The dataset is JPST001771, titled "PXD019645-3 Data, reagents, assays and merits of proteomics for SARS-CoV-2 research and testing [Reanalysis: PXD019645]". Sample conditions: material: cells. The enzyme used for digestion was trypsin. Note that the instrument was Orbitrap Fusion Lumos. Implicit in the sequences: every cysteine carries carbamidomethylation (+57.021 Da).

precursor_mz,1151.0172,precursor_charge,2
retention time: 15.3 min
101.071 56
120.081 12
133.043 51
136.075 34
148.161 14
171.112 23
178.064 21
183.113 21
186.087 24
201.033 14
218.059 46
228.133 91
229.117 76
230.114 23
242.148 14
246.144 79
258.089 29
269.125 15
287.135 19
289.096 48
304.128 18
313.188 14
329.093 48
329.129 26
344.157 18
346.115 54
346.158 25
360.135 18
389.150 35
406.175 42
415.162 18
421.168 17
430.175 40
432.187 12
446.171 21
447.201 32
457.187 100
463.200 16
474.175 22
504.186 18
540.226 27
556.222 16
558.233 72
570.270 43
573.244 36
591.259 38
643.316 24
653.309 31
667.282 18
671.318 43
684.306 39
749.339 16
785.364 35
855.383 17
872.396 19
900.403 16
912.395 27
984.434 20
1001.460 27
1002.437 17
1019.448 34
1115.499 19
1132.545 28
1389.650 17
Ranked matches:
1. TPCAQLNSFLQEYGTQGCQV (confidence 99%)
Modified residues: only the fixed ones
Calculated monoisotopic mass: 2300.0202 Da
Intensity explained: 76%
Cleavages seen: 13 of 19
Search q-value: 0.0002
Residues whose order the peaks leave open: T1-A4, Q11-E12, G14-T15, Q19-V20
Assigned peaks: 101.07 imm Q; 120.08 imm F; 133.04 imm C(cam); 136.08 imm Y; 171.11 a2; 186.09 internal QG; 218.06 internal GC; 228.13 y2-H2O; 229.12 y2-NH3; 230.11 internal TQ; 242.15 internal QL; 246.14 y2; 258.09 internal PC; 269.13 internal GTQ-H2O; 287.14 internal GTQ; 289.10 internal CQ; 313.19 internal AQL; 329.13 internal PCA; 344.16 internal GTQG; 360.14 internal CAQ; 389.15 y3-NH3; 406.18 y3; 430.18 b4; 446.17 y4-NH3; 457.19 internal PCAQ; 463.20 y4; 474.18 internal QGCQ; 540.23 b5-H2O; 558.23 b5; 570.27 internal PCAQL; 591.26 y5; 653.31 b6-H2O; 671.32 b6; 749.34 y7; 785.36 b7; 855.38 b8-NH3; 872.40 b8; 912.40 y8; 1001.46 b9-H2O; 1002.44 b9-NH3; 1019.45 b9; 1115.50 b10-NH3; 1132.55 b10; 1389.65 b12